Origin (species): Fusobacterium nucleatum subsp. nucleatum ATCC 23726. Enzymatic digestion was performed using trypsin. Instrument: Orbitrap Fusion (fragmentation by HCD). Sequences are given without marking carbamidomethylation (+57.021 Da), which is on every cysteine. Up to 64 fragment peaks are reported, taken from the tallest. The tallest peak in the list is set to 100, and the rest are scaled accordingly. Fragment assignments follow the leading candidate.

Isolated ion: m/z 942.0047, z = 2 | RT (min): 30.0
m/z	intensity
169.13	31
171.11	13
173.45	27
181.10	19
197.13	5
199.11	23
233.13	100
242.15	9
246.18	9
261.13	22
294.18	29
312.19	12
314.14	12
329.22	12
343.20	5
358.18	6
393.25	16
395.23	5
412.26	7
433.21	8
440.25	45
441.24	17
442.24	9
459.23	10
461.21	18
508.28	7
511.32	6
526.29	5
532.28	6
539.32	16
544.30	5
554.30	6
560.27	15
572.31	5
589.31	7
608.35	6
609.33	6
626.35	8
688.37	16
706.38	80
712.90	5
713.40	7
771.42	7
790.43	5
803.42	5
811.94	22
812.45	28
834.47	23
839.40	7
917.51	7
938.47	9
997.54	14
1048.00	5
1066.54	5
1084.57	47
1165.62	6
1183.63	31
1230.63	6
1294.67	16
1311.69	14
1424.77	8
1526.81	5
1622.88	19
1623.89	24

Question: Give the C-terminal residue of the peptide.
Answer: Lysine, i.e. K.

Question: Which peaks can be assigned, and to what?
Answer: y2 +VK (246.18) | y3 +F (393.25) | y4 +D (508.28) | y5 +T (609.33) | y6 +P (706.38) | y7 +K (834.47) | y8 +Y (997.54) | y9 +S (1084.57) | y10 +V (1183.63) | y11 +Q (1311.69) | y12 +L (1424.77) | y12^2 (712.90) | y14 +PT (1622.88) | y14^2 (811.94) | b2 +M(+15.99)L (261.13) | b3 +P (358.18) | b4 +T (459.23) | b5 +L (572.31) | b10^2 (589.31) | b12^2 +PT (688.37) | y9-18 (1066.54) | y10-18 (1165.62) | y11-17 (1294.67) | y14-17^2 (803.42) | b2-64 (197.13) | b3-64 (294.18) | b4-64 (395.23) | b5-18 (554.30) | a2 (233.13) | int(PT-28) (171.11) | int(PT-18) (181.10) | int(PT) (199.11) | int(LQ) (242.15) | int(LPT) (312.19) | int(PTD) (314.14) | int(TLQ) (343.20) | int(PTLQ) (440.25) | int(PTLQV) (539.32) | int(PTDFV) (560.27) | int(PTLQVS) (626.35) | y12^2 isotope (713.40) | y14^2 isotope (812.45) | y14 isotope (1623.89)

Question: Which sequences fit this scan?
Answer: M(+15.99)LPTLQVSYKPTDFVK (confidence 0.99)

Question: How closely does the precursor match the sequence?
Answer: A theoretical m/z of 942.0028 puts the error at +2.0 ppm.

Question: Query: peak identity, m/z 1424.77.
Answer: The signal at m/z 1424.77 is annotated y12: the last 12 residues (LQVSYKPTDFVK), charge 1+.

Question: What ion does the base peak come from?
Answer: The peak at m/z 233.13 is the ion a2, which here means the first 2 residues (ML), charge 1+, minus CO.

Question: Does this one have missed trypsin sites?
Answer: Count: 0.